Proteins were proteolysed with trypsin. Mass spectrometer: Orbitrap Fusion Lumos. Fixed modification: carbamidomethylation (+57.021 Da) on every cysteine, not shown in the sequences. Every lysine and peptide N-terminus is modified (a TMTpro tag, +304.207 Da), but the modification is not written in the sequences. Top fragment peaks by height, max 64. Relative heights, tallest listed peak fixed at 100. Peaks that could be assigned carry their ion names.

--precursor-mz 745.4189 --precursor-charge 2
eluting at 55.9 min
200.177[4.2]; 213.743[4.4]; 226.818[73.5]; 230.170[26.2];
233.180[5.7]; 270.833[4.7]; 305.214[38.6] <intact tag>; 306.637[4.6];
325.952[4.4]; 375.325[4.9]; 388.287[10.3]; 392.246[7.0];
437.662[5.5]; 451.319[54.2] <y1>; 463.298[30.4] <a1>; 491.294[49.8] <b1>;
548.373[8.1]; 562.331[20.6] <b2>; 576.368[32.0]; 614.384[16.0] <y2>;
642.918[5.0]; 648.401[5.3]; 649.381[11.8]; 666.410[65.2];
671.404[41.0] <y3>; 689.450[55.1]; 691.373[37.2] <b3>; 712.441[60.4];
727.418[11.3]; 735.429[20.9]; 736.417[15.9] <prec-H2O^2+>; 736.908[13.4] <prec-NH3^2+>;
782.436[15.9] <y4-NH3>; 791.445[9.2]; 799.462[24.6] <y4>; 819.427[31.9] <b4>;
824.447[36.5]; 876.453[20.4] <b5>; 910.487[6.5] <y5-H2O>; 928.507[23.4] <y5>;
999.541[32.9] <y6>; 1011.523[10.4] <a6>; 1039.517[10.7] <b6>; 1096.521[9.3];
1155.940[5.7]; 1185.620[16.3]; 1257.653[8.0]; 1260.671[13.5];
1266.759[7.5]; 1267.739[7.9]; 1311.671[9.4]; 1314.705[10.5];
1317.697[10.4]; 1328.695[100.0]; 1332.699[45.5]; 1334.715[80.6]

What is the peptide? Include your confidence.
WAEQGYK
ID confidence: secure

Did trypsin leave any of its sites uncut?
The peptide contains none.

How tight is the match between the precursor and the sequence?
Calculated m/z: 745.4184; error: +0.7 ppm.